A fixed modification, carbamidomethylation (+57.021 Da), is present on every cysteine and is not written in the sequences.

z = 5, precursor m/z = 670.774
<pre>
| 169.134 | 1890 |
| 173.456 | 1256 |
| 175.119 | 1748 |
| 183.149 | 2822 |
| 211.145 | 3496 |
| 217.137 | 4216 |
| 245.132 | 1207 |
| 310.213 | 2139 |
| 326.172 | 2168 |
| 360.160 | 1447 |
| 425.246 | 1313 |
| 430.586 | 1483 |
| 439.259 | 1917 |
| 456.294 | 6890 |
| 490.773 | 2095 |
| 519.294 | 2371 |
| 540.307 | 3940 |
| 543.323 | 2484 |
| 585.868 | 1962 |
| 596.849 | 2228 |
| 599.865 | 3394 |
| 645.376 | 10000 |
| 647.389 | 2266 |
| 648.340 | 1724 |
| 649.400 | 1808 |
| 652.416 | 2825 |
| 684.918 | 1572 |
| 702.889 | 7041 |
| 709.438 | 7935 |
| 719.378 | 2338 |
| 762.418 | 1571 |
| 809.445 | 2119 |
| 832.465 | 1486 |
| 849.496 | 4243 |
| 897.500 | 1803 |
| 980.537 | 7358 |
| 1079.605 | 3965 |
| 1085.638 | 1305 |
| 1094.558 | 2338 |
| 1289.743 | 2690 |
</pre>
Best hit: unknown
Observed mass: 3348.834 Da

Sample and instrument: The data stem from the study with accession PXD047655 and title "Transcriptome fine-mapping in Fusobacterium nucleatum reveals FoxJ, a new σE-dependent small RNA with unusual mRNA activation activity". This one is from Fusobacterium nucleatum subsp. nucleatum ATCC 23726. Recorded for this sample: strain: ATCC 23726; material: cells; genome: NZ_CP028109.1. Peptides were produced with trypsin as the protease. The mass spectrometer used was Orbitrap Fusion, with HCD as the fragmentation method.